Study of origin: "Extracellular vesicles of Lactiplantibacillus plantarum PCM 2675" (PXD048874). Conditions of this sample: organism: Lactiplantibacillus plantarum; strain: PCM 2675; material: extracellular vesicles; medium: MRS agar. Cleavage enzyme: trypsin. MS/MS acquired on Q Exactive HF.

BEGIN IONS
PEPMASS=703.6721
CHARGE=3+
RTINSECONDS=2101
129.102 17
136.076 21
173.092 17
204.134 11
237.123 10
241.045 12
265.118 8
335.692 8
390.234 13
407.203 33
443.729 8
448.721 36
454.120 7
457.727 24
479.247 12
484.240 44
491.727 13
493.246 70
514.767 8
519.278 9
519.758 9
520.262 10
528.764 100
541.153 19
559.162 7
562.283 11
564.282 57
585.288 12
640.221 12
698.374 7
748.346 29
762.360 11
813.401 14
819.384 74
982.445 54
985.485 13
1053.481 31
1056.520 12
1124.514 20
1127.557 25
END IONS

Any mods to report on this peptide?
No reportable modification.

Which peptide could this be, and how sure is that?
1. AGYRHIDTAAAYGNEESVGK | near certain, 99%

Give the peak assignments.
{"y2": 204.134, "y4": 390.234, "y5": 519.278, "y7": 762.360, "y8": 819.384, "y9": 982.445, "y9^2": 491.727, "y10": 1053.481, "y11": 1124.514, "b5": 585.288, "b6": 698.374, "b7": 813.401, "b7^2": 407.203, "b8^2": 457.727, "b9": 985.485, "b9^2": 493.246, "b10": 1056.520, "b10^2": 528.764, "b11": 1127.557, "b11^2": 564.282, "y1-H2O": 129.102, "b8-H2O^2": 448.721, "b9-H2O^2": 484.240, "b10-H2O^2": 519.758, "TA internal": 173.092, "Imm-Y": 136.076, "b10-H2O^2 iso1": 520.262}

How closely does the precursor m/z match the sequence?
A theoretical m/z of 703.6714 puts the error at +1.0 ppm.

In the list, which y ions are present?
y2, y4, y5, y7, y8, y9, y10 and y11.

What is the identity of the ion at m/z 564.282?
The annotation at m/z 564.282 is b11^2, which stands for the first 11 residues (AGYRHIDTAAA), charge 2+.

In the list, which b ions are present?
b5, b6, b7, b8, b9, b10 and b11.